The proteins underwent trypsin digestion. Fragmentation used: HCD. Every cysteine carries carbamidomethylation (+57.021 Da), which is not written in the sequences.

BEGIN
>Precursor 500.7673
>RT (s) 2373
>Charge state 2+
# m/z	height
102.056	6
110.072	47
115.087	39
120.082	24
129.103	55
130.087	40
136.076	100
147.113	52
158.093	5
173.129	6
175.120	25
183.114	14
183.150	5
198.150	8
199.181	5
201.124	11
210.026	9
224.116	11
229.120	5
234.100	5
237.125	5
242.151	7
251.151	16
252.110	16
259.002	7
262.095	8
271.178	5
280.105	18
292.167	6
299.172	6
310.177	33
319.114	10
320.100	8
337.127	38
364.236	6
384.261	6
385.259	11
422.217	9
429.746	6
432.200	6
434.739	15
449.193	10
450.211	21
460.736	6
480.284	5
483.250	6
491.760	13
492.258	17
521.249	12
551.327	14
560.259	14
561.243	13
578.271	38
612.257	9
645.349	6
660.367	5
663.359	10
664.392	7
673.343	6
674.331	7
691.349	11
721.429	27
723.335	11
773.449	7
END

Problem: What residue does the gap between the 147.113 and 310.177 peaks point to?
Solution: The gap equals 163.064 and corresponds to tyrosine (Y), which has a residue mass of 163.063.

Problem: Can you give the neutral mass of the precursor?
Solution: From (m/z − 1.00728) × 2 we get 999.520 Da.

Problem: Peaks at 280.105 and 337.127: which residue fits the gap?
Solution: The difference is 57.022, which corresponds to glycine (G), residue mass 57.021.

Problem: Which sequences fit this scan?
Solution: [Formyl]-NHGIAGLYK
Confidence in the match: probable, 90%

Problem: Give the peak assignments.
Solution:
m/z 110.072: Imm-H
m/z 129.103: y1-H2O+
m/z 130.087: y1-NH3+
m/z 136.076: Imm-Y
m/z 147.113: y1+
m/z 242.151: internal GIA
m/z 252.110: a2+
m/z 262.095: b2-H2O+
m/z 280.105: b2+
m/z 292.167: y2-H2O+
m/z 299.172: internal GIAG
m/z 310.177: y2+
m/z 319.114: b3-H2O+
m/z 320.100: b3-NH3+
m/z 337.127: b3+
m/z 422.217: a4+
m/z 429.746: y8++
m/z 432.200: b4-H2O+
m/z 450.211: b4+
m/z 480.284: y4+
m/z 491.760: precursor-H2O++
m/z 492.258: precursor-NH3++
m/z 521.249: b5+
m/z 560.259: b6-H2O+
m/z 561.243: b6-NH3+
m/z 578.271: b6+
m/z 663.359: a7+
m/z 673.343: b7-H2O+
m/z 674.331: b7-NH3+
m/z 691.349: b7+
m/z 721.429: y7+

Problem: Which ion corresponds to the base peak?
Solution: That's Imm-Y at m/z 136.076, in other words the immonium ion of tyrosine.

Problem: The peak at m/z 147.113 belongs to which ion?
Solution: That's y1+ at m/z 147.113, in other words the last residue (K), charge 1+.

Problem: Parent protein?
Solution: Mitochondrial glutamate carrier 1 (Slc25a22, Q9D6M3, Mus musculus), residues 180 to 188 (not unique: other genes encoding it, 1).